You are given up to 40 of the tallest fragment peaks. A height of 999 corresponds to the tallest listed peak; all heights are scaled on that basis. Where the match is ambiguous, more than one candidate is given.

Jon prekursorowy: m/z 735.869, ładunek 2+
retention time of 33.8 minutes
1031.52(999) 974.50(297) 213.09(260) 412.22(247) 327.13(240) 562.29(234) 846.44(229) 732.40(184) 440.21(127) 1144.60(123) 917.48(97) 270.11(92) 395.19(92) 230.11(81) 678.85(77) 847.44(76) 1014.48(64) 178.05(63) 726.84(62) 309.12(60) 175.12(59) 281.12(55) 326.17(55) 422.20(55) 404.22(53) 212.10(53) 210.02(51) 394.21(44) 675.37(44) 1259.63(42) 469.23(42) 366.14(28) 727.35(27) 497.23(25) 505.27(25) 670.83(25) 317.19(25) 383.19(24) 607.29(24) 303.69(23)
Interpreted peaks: 175.12: y1, 317.19: y3, 404.22: y4, 505.27: y5, 562.29: y6, 675.37: y7, 732.40: y8, 846.44: y9, 917.48: y10, 974.50: y11, 1031.52: y12, 1144.60: y13, 1259.63: y14, 678.85: y15^2, 212.10: b3, 327.13: b4, 440.21: b5, 497.23: b6, 1014.48: y12-NH3, 309.12: b4-H2O, 422.20: b5-H2O, 607.29: b8-H2O, 412.22: a5, 727.35: precursor-NH3^2, 213.09: internal PD, 230.11: internal SAA, 270.11: internal GPD, 326.17: internal PDL, 383.19: internal GPDL
Leading candidate: GGPDLGGANGLGTSAAR
How sure: very high
PTMs: none
Elemental formula: C59H99N21O23
Matched intensity: 87%
Cleavages seen: 14 of 16
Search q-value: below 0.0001
Protein match: Terpene synthase (RAM_06720, A0A9R0U6P5)
Order not shown by the fragments: none

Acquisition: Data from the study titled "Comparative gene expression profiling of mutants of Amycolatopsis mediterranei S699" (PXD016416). The biological material was derived from Amycolatopsis mediterranei S699. Experimental condition: material: cells. The proteins were cleaved with trypsin. Instrument used: Q Exactive.